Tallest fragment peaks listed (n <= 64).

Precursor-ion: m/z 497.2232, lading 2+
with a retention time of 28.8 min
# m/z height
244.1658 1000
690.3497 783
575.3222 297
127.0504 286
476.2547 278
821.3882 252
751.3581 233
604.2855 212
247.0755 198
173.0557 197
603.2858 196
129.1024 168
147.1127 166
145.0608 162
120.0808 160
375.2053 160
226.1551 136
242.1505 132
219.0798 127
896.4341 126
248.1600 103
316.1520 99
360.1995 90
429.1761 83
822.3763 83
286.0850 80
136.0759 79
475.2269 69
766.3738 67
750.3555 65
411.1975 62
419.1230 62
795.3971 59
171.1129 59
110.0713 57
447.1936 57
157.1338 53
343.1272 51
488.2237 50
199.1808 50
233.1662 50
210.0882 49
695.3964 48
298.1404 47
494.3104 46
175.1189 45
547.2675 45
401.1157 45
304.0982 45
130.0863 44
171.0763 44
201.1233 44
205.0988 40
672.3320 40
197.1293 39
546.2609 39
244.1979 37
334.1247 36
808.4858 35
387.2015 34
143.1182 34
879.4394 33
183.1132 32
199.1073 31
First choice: GDMDVTMPK [secure]
Modified residues: none | Molecular formula: C40H68N10O15S2 | Precursor error: +1.1 ppm | Intensity explained: 60% | From protein: AHNAK nucleoprotein (Ahnak, E9Q616) | Location: 1781-1789 | Organism: Mus musculus | Neutral mass: 992.432 Da | Order not shown by the fragments: G1-D2
Interpreted peaks:
147.1127	y1
244.1658	y2
375.2053	y3
476.2547	y4
575.3222	y5
690.3497	y6
821.3882	y7
411.1975	y7²⁺
173.0557	b2
304.0982	b3
419.1230	b4
129.1024	y1-H2O
130.0863	y1-NH3
226.1551	y2-H2O
672.3320	y6-H2O
286.0850	b3-H2O
401.1157	b4-H2O
145.0608	a2
183.1132	VT-H2O internal
201.1233	VT internal
219.0798	DM-CO internal
247.0755	DM internal
298.1404	DVT-H2O internal
316.1520	DVT internal
447.1936	MDVT internal

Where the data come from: Origin (species): Mus musculus. Conditions of this sample: material: primary myoblasts; genotype: floxed control (Tnf flox); time: 2 days differentiation; extract: cytoplasmic protein fraction. Cleaved with trypsin. The measurements used Orbitrap Exploris 480 as the mass spectrometer and HCD for fragmentation.